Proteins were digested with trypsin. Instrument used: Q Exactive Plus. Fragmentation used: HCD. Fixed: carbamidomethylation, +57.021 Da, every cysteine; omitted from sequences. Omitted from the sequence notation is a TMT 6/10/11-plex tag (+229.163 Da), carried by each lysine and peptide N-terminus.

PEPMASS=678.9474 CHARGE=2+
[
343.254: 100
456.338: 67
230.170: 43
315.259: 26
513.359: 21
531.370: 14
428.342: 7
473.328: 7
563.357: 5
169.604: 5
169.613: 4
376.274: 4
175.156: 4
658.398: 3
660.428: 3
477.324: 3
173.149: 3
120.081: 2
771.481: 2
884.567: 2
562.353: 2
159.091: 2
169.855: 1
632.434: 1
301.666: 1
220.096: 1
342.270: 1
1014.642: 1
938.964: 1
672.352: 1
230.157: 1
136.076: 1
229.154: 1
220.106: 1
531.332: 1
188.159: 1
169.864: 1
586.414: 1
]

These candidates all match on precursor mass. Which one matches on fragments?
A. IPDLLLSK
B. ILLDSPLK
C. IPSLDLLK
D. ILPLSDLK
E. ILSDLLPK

Chosen: E (ILSDLLPK).

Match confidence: 99%
Peak labels:
* 376.274 = y1 +K
* 473.328 = y2 +P
* 586.414 = y3 +L
* 1014.642 = y7
* 343.254 = b1 +I
* 456.338 = b2 +L
* 658.398 = b4 +SD
* 771.481 = b5 +L
* 884.567 = b6 +L
* 315.259 = a1
* 428.342 = a2
* 230.170 = cleaved tag